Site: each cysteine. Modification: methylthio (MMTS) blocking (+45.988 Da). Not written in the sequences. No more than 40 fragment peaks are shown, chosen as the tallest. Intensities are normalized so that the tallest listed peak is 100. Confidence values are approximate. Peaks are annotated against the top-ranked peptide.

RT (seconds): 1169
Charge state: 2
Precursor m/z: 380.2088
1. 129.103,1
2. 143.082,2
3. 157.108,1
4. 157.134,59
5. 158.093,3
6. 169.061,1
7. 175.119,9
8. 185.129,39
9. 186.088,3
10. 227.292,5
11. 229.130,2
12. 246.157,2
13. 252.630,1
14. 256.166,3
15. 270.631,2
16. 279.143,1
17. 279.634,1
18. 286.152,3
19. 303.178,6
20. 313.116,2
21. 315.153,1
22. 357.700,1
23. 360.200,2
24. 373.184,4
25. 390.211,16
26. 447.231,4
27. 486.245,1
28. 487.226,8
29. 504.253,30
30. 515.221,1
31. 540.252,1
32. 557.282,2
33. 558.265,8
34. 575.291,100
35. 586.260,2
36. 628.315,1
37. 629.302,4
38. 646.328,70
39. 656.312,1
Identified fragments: 175.119 -> y1 +R, 246.157 -> y2 +A, 303.178 -> y3 +G, 390.211 -> y4 +S, 504.253 -> y5 +N, 252.630 -> y5++, 575.291 -> y6 +A, 646.328 -> y7 +A, 185.129 -> b2 +LA, 256.166 -> b3 +A, 157.108 -> y1-H2O, 158.093 -> y1-NH3, 229.130 -> y2-NH3, 286.152 -> y3-NH3, 373.184 -> y4-NH3, 486.245 -> y5-H2O, 487.226 -> y5-NH3, 557.282 -> y6-H2O, 558.265 -> y6-NH3, 279.143 -> y6-H2O++, 279.634 -> y6-NH3++, 628.315 -> y7-H2O, 629.302 -> y7-NH3, 315.153 -> y7-NH3++, 157.134 -> a2, 143.082 -> internal AA, 186.088 -> internal AN
Best hit: LAANSGAR
Match probability: 0.99
Alternative assignments: n/a
Modifications: none
Molecular formula: C30H54N12O11
Neutral mass: 758.403 Da
Specificity: one end was not made by the enzyme
Order not fixed by the main ion series: none

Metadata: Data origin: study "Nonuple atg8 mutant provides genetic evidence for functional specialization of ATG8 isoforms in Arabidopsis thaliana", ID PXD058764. The biological material was derived from Arabidopsis thaliana. Sample details: strain: Col-0; material: seedlings, 7-day-old; extract: streptavidin pull-down of biotinylated proteins, on-bead trypsin digest. Proteolysis was carried out with trypsin. How were the spectra acquired? On Orbitrap Exploris 480, using HCD.